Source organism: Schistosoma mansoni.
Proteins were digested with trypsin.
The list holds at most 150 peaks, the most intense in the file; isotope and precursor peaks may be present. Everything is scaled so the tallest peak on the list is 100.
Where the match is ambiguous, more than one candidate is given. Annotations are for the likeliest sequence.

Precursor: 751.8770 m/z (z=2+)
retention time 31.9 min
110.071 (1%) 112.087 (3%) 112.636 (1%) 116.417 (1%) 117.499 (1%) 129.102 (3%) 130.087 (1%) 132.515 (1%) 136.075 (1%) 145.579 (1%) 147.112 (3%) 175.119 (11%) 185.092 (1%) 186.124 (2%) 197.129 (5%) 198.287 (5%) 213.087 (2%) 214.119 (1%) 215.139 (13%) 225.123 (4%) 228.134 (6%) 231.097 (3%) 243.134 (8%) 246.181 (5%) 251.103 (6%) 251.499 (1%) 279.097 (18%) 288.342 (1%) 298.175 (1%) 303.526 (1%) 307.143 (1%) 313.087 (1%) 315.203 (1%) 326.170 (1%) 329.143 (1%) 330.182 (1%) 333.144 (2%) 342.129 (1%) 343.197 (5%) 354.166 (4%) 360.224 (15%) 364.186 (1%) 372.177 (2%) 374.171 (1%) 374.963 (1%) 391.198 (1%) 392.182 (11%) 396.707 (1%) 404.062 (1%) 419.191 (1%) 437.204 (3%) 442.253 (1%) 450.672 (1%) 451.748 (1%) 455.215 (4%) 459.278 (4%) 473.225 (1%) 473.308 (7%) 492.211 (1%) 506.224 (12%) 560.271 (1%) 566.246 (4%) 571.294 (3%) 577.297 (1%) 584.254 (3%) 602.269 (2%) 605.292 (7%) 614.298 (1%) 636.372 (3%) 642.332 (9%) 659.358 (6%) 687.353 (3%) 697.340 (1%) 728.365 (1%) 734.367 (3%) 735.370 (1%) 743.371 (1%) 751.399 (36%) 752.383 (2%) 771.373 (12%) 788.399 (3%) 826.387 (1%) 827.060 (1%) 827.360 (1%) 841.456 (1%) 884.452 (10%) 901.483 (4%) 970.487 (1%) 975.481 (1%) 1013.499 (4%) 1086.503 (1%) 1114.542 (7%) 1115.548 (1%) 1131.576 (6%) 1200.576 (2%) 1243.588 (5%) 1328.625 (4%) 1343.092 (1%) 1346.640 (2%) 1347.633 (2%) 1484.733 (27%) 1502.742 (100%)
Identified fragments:
112.087 immonium R-NH3
175.119 y1
215.139 a2
225.123 b2-H2O
243.134 b2
329.143 int. AEQ
354.166 b3-H2O
372.177 b3
442.253 y3-NH3
455.215 b4-H2O
459.278 y3
473.225 b4
571.294 y4-NH3
584.254 b5-H2O
602.269 b5
642.332 y5-NH3
659.358 y5
687.353 y11++
697.340 b6-H2O
771.373 y6-NH3
788.399 y6
826.387 b7-H2O
884.452 y7-NH3
901.483 y7
1013.499 y8-NH3
1114.542 y9-NH3
1115.548 y9-NH3 M+1
1131.576 y9
1243.588 y10-NH3
1328.625 b11
1502.742 p
ID: ELETELEAEQRR
ID confidence: confident, 99%
Also possible: nothing close
Modifications: none; Calculated monoisotopic mass: 1501.7372 Da; Mass error: +1.5 ppm; Matched intensity: 50%; Cleavages seen: 9 of 11; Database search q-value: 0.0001; Measured neutral mass: 1501.739 Da; Stretches of unproven order: A8-E9, Q10-R11